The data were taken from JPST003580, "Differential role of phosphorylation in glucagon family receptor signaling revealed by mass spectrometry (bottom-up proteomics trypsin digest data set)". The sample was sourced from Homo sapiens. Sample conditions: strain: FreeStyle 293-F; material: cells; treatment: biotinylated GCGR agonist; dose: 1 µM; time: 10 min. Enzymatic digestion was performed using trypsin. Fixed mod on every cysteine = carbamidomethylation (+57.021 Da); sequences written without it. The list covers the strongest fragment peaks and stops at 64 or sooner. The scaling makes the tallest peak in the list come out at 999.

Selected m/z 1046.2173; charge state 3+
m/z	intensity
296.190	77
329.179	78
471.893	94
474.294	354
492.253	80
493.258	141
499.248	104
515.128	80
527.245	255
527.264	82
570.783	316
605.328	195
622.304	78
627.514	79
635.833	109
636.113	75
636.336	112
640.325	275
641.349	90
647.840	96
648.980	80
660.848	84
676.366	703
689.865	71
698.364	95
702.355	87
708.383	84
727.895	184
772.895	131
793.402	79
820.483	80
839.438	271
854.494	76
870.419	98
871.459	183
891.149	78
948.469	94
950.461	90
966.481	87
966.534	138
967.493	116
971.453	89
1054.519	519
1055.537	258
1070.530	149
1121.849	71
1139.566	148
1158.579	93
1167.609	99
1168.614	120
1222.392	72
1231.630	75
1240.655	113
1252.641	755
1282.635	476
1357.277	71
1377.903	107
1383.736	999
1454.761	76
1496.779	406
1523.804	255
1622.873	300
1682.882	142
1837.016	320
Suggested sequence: SPENVIETISSLLASVTLDLSQYAMDIVK [99%]
PTMs: none
Chemical formula: C138H230N32O48S
Monoisotopic mass: 3135.6261 Da
Mass error: +1.3 ppm
Explained intensity: 67%
Cleavages seen: 16 of 28
Source protein: Stalled ribosome sensor GCN1 (GCN1, Q92616)
Species: Homo sapiens
Precursor neutral mass: 3135.630 Da
Residues whose order the peaks leave open: S1-V5, E7-T8, I9-S10, S11-L13, S15-V16, D26-K29
Annotation:
ion	m/z
LSQ internal	329.179
y4+	474.294
a5+	499.248
b5+	527.245
y5+	605.328
b6+	640.325
y6+	676.366
y12++	698.364
y7+	839.438
b8+	870.419
y8-NH3+	950.461
b9-NH3+	966.481
y8+	967.493
y9+	1054.519
b10+	1070.530
b11-H2O+	1139.566
y10+	1167.609
y10+ isotope	1168.614
y23-NH3++	1240.655
b12-H2O+	1252.641
y11+	1282.635
b13+	1383.736
b14+	1454.761
y13+	1496.779
b15-H2O+	1523.804
b16-H2O+	1622.873
y15+	1682.882
b18-H2O+	1837.016